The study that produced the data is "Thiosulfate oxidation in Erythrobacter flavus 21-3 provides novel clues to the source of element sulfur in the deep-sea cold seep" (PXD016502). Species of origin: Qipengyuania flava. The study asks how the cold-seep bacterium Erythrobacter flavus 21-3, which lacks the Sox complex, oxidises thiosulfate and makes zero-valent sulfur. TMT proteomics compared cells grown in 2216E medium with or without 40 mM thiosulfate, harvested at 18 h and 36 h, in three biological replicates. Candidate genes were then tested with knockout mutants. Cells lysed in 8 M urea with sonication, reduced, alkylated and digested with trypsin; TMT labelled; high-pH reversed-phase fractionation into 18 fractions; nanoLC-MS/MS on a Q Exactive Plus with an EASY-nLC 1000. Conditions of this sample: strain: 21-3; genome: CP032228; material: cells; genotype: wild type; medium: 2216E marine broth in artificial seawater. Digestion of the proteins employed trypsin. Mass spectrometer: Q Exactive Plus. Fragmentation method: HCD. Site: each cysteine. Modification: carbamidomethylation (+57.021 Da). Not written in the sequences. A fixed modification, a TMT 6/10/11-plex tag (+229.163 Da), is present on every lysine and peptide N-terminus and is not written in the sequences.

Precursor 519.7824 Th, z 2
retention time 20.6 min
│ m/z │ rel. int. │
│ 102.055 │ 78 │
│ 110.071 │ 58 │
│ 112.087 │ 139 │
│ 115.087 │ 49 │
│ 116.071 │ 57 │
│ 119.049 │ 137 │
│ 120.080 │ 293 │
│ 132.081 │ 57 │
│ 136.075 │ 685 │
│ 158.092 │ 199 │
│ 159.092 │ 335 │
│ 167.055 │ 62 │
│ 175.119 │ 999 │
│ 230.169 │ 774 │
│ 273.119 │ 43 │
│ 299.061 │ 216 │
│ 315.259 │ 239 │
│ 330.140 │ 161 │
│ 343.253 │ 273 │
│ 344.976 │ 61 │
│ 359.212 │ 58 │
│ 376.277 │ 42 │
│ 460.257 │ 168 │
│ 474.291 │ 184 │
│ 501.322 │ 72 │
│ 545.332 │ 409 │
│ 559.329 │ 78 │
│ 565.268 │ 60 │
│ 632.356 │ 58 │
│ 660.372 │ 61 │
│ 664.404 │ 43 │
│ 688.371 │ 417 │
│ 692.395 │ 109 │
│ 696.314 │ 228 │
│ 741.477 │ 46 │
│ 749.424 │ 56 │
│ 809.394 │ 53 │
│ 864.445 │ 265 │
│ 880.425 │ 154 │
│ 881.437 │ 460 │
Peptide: IMAFGDR
Estimated confidence: high, 99%
Modifications: only the fixed ones | Explained intensity: 56% | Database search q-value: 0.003 | Specificity: one end was not made by the enzyme
Peak assignments: 112.09 (imm(R-NH3)); 120.08 (imm(F)); 158.09 (y1-NH3); 175.12 (y1); 230.17 (tag ion); 273.12 (y2-NH3); 315.26 (a1); 330.14 (y3-NH3); 343.25 (b1); 474.29 (b2); 545.33 (b3); 565.27 (y5); 664.40 (a4); 692.40 (b4); 696.31 (y6); 749.42 (b5); 864.45 (b6)